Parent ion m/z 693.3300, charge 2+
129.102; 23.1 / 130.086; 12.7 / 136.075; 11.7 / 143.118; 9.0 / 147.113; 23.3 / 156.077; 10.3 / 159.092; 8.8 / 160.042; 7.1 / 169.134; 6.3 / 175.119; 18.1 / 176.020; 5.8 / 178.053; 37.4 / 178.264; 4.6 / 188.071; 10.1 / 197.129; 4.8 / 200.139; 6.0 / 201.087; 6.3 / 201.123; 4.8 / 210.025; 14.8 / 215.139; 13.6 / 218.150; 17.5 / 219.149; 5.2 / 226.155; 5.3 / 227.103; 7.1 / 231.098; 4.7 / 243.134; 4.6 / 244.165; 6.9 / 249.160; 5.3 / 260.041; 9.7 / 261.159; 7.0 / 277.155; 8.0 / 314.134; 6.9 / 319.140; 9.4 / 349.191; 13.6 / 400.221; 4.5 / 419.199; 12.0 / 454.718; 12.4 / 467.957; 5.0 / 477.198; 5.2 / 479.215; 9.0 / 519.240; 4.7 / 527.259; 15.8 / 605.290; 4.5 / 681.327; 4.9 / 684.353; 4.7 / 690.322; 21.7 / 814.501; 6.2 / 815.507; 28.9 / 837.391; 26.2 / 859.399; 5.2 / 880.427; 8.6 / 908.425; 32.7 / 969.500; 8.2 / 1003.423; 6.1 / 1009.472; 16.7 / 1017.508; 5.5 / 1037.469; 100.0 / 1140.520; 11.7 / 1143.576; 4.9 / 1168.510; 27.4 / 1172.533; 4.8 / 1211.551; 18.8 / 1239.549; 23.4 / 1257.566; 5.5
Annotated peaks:
| m/z | ion |
|---|---|
| 147.113 | y1 |
| 218.150 | y2 |
| 349.191 | y3 |
| 859.399 | y7 |
| 1172.533 | y10 |
| 527.259 | b4 |
| 690.322 | b5 |
| 837.391 | b6 |
| 419.199 | b6++ |
| 908.425 | b7 |
| 454.718 | b7++ |
| 1037.469 | b8 |
| 519.240 | b8++ |
| 1168.510 | b9 |
| 1239.549 | b10 |
| 129.102 | y1-H2O |
| 130.086 | y1-NH3 |
| 200.139 | y2-H2O |
| 201.123 | y2-NH3 |
| 880.427 | a7 |
| 1009.472 | a8 |
| 1140.520 | a9 |
| 1211.551 | a10 |
| 201.087 | internal AE |
| 314.134 | internal PTD |
| 477.198 | internal PTDY |
| 136.075 | imm. Y |
Proposed peptide: [Carbamidomethyl]-RPTDYFAEMAK (75%)
Neutral mass: 1384.645 Da

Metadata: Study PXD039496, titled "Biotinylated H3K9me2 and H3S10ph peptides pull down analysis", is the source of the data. The biological source of the sample is Mus musculus. Sample details: strain: EGFP-SSC cell line; material: spermatogonial stem cell lysate; treatment: H3K9me2 peptide bait; time: 48 h differentiation co-culture; extract: biotin-streptavidin peptide pull-down, on-bead digest. Protease for the digest: trypsin. Acquisition instrument: Orbitrap Fusion Lumos. Fragments with a clear isotope pattern were recalculated as singly charged ions.